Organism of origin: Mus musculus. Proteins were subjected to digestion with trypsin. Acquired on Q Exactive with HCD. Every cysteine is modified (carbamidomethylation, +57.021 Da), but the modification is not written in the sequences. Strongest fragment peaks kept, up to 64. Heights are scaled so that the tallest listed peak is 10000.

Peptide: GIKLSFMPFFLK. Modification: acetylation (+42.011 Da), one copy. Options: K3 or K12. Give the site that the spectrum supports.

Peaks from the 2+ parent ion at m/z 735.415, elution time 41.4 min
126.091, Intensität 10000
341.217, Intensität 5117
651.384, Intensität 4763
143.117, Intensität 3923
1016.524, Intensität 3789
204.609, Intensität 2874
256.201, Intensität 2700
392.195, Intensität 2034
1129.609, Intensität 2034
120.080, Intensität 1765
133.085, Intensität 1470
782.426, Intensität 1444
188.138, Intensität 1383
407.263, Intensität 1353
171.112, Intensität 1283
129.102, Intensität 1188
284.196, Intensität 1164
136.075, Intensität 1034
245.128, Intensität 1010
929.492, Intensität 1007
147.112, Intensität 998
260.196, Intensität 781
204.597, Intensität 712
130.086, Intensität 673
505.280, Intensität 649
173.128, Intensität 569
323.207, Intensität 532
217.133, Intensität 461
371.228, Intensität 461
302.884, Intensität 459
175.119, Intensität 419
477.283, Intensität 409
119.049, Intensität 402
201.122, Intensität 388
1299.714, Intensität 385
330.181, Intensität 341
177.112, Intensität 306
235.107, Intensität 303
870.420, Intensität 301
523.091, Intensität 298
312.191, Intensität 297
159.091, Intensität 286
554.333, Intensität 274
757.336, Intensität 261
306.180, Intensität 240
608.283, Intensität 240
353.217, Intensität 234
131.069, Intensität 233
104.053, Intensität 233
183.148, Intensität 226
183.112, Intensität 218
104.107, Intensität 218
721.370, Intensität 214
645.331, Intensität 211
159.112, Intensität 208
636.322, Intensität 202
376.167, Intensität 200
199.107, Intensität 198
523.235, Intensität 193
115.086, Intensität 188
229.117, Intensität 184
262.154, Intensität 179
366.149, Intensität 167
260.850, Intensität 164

b3 at 341.217, y5 at 651.384 and y8 at 1016.524: consistent with K3, not with K12. Site: K3. Peptide: GIK(+42.01)LSFMPFFLK.

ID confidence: fairly high, 90%
What each peak is: 126.091 = imm(K(ac)-NH3) | 341.217 = b3 | 651.384 = y5 | 143.117 = a2 | 1016.524 = y8 | 256.201 = int(IK(+42.01)-CO) | 392.195 = int(PFF) | 1129.609 = y9 | 120.080 = imm(F) | 782.426 = y6 | 407.263 = y3 | 171.112 = b2 | 129.102 = y1-H2O | 284.196 = int(IK(+42.01)) | 245.128 = int(PF) | 929.492 = y7 | 147.112 = y1 | 260.196 = y2 | 130.086 = y1-NH3 | 505.280 = int(PFFL) | 173.128 = int(LS-CO) | 323.207 = b3-H2O | 217.133 = int(PF-CO) | 371.228 = int(K(+42.01)LS) | 201.122 = int(LS) | 1299.714 = y10 | 235.107 = int(SF) | 554.333 = y4 | 353.217 = int(K(+42.01)LS-H2O) | 104.053 = imm(M) | 183.112 = int(LS-H2O) | 376.167 = int(FMP) | 523.235 = int(FMPF) | 366.149 = int(SFM)